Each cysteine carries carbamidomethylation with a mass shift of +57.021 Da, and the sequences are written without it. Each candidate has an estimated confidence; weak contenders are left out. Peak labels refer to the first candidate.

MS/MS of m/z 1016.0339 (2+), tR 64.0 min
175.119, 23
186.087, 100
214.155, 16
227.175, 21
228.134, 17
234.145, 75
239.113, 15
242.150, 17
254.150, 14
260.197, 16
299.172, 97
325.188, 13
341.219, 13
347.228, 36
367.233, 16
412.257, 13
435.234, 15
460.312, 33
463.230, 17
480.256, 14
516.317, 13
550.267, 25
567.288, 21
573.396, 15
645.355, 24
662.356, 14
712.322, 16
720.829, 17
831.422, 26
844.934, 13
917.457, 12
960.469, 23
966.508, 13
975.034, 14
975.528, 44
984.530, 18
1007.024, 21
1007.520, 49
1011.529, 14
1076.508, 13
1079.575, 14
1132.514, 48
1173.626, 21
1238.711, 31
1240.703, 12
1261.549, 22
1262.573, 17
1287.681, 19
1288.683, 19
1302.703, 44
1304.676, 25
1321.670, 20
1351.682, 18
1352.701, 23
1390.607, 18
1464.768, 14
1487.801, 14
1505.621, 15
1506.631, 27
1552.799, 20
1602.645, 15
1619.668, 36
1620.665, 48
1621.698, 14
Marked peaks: [(234.145, "y2"), (1007.520, "parent-NH3++"), (347.228, "y3"), (460.312, "y4"), (550.267, "b5-NH3"), (1007.024, "parent-H2O++"), (567.288, "b5"), (1288.683, "y15-CH4SO 13C"), (1287.681, "y15-CH4SO"), (1351.682, "y15"), (720.829, "b16-H2O++"), (242.150, "b2"), (463.230, "b4-NH3"), (228.134, "internal LGG"), (214.155, "a2"), (573.396, "y5"), (1079.575, "y11"), (662.356, "b6-H2O"), (1464.768, "y16"), (1487.801, "y17-CH4SO"), (480.256, "b4"), (844.934, "y18++"), (325.188, "b3-H2O")]
Peptide candidates:
1. QITHSLGGGTGSGM(ox)GTLLISK | 75%
2. QLTHSLGGGTGSGM(ox)GTLLISK | 15%
3. QLTHSLGGGTGSGM(ox)GTLLLSK | 10%
Mass alone cannot separate the I and L versions.

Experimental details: enzyme=trypsin. Spectra from Q Exactive.